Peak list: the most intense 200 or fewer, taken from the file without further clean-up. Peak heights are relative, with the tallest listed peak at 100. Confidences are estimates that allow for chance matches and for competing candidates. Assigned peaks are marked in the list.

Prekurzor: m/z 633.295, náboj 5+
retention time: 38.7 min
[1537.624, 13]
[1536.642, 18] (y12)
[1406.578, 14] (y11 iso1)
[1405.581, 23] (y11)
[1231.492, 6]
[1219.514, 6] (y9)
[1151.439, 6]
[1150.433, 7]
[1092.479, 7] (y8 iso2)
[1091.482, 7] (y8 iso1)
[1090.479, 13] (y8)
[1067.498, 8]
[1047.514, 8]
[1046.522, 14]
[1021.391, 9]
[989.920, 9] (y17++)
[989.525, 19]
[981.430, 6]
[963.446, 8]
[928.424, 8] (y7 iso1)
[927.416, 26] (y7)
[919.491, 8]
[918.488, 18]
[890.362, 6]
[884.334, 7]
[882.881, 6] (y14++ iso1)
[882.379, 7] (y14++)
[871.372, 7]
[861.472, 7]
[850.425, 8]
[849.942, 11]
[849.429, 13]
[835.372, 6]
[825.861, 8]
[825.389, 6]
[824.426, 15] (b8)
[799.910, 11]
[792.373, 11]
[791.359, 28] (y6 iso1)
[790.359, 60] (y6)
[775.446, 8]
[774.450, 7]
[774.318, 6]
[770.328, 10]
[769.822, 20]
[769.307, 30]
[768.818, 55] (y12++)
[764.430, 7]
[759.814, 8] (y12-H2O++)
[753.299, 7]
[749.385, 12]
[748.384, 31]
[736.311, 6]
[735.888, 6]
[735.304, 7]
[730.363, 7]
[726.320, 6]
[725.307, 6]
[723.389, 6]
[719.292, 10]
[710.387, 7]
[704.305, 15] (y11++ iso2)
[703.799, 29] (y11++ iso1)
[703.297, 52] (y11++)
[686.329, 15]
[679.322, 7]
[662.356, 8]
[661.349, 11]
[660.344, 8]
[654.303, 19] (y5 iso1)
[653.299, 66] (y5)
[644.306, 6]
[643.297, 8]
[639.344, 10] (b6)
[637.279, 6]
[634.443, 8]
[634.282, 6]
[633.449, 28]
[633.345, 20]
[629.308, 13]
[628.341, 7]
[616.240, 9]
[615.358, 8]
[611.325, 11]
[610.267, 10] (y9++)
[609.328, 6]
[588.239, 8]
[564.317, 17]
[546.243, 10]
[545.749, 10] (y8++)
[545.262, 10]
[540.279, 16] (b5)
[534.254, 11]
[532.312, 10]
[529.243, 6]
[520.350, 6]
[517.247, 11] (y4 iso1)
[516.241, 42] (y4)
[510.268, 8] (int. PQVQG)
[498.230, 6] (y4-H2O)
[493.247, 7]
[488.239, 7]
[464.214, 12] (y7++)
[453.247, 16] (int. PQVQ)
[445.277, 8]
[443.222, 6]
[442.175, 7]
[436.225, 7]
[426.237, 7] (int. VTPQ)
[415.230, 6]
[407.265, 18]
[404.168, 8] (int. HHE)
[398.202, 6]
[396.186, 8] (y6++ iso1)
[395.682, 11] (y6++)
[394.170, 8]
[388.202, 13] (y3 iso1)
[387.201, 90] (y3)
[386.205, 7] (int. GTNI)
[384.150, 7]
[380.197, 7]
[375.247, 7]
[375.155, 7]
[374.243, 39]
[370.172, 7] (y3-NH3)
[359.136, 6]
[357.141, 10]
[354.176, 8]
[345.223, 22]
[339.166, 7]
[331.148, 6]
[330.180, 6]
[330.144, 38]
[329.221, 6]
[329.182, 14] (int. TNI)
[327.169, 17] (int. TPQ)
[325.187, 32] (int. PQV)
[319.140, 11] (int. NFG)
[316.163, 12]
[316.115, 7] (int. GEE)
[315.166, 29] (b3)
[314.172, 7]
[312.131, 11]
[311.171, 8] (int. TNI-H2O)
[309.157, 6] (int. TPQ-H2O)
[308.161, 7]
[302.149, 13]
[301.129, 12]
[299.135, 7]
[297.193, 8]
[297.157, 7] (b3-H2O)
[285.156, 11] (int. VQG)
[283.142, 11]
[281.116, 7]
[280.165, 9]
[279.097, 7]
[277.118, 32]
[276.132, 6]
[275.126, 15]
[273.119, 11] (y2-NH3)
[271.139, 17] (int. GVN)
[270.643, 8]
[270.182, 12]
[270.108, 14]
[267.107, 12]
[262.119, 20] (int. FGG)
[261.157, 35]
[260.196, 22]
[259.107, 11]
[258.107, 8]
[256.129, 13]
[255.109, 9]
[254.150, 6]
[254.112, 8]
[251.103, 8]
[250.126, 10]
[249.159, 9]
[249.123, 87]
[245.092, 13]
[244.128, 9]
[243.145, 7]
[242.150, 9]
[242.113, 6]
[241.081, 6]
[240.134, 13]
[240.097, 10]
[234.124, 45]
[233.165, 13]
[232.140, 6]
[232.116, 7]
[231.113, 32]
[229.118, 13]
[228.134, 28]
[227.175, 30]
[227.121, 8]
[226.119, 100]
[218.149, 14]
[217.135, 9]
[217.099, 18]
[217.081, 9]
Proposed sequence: NVTPQVQGVNFGGTNIMGEEYHHHEPDR 0.99
PTMs: none
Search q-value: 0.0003
Residues whose order the peaks leave open: N1-T3, P4-Q5, Q7-G8, V9-F11, G12-T14, N15-I16, G18-E19, P26-R28

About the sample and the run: Digestion enzyme: trypsin. Dissociation method: HCD.